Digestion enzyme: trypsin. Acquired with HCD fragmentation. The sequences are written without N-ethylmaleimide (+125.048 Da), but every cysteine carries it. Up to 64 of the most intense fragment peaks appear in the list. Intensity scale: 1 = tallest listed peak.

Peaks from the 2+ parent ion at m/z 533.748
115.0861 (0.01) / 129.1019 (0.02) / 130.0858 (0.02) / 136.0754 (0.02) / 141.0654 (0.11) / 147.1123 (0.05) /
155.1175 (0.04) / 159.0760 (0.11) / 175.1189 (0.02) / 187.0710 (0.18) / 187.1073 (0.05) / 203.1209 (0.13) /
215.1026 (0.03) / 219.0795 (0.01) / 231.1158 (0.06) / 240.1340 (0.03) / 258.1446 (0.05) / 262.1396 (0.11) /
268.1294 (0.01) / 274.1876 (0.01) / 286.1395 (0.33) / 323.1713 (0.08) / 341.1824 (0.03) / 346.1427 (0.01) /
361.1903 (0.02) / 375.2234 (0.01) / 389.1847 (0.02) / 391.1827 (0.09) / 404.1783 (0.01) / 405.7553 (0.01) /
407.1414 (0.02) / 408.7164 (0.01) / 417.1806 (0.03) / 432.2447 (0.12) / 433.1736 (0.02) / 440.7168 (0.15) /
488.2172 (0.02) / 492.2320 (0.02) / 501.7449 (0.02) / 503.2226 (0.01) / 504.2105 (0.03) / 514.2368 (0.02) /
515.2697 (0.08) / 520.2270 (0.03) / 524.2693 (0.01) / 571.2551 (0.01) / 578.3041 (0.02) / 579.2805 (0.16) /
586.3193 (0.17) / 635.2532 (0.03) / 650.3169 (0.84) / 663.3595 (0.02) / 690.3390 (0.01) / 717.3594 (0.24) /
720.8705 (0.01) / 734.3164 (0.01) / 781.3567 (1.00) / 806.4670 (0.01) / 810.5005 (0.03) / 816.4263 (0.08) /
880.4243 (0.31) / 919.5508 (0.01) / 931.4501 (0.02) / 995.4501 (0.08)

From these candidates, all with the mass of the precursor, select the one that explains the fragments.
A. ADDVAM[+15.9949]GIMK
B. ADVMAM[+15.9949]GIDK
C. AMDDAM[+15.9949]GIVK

Candidate B: ADVMAM[+15.9949]GIDK. Matched fragment ions of the b and y series: 5 for A, 16 for B and 2 for C.

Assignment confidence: 0.99
Annotated peaks: 129.10 is y1-H2O, 130.09 is y1-NH3, 147.11 is y1, 159.08 is a2, 187.07 is b2, 187.11 is int DV-CO, 203.12 is int VM-CO, 215.10 is int DV, 219.08 is int AM[+15.9949], 231.12 is int VM, 258.14 is a3, 262.14 is y2, 268.13 is b3-H2O, 286.14 is b3, 346.14 is int DVM, 375.22 is y3, 389.18 is a4, 391.18 is y7 2+, 407.14 is int MAM[+15.9949]G, 408.72 is y8-CH4SO 2+, 417.18 is b4, 432.24 is y4, 433.17 is int M[+15.9949]GID, 440.72 is y8 2+, 488.22 is b5, 571.26 is b6-CH4SO, 579.28 is y5, 586.32 is y6-CH4SO, 635.25 is b6, 650.32 is y6, 717.36 is y7-CH4SO, 781.36 is y7, 816.43 is y8-CH4SO, 880.42 is y8, 931.45 is y9-CH4SO, 995.45 is y9